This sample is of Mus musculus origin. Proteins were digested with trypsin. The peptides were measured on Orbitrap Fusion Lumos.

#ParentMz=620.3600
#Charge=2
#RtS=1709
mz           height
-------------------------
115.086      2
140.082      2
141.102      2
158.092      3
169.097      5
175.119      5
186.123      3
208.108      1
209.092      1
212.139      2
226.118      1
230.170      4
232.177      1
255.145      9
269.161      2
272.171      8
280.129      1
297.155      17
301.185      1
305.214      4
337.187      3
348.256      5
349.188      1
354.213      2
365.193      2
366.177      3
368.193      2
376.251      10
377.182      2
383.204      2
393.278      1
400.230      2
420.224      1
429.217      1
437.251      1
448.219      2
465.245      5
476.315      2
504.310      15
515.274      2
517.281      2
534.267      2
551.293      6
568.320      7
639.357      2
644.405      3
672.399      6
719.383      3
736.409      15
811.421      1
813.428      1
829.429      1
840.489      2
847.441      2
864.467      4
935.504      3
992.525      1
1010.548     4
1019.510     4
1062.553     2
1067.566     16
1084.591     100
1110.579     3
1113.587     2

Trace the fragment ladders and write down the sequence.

The uncharged mass of the precursor at m/z 620.3600 (2+) is 1238.705 Da.

From a start of water plus a proton (19.018), the y ions read from the C-terminal end:
y1 175.119: +156.101 = R
y2 272.171: +97.052 = P
y3 400.230: +128.059 = Q
y5 568.320: +168.090 = a gap (could be A + P, in either order)
y6 639.357: +71.037 = A
y7 736.409: +97.052 = P
y8 864.467: +128.058 = Q
Intact peptide (MH+) less the final y ion: 375.25 = A with the terminal +304.21

b-ion series, N-terminus onward, starting at 1.007 (a proton):
b1 376.251: +375.244 = A with the terminal +304.21
b2 504.310: +128.059 = Q
b4 672.399: +168.089 = a gap (could be A + P, in either order)
b6 840.489: +168.090 = a gap (could be A + P, in either order)
From: last b ion; to: whole peptide (MH+ - H2O); difference: 381.21 = a stretch of undetermined residues

These singly charged ions give only part of the sequence: (+304.21)-AQPA[168.090]QPR.

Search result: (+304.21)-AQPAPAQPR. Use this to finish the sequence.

PA weighs 168.090, for the gap of 168.090.
Peptide mass: 1238.706 Da (calculated).

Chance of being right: 99%
Annotation:
m/z 158.092: y1-17
m/z 175.119: y1
m/z 255.145: y2-17
m/z 272.171: y2
m/z 297.155: internal QPA
m/z 305.214: whole tag
m/z 337.187: internal PAPA
m/z 348.256: a1
m/z 368.193: internal APAQ
m/z 376.251: b1
m/z 383.204: y3-17
m/z 400.230: y3
m/z 465.245: internal PAPAQ
m/z 476.315: a2
m/z 504.310: b2
m/z 551.293: y5-17
m/z 568.320: y5
m/z 639.357: y6
m/z 644.405: a4
m/z 672.399: b4
m/z 719.383: y7-17
m/z 736.409: y7
m/z 840.489: b6
m/z 847.441: y8-17
m/z 864.467: y8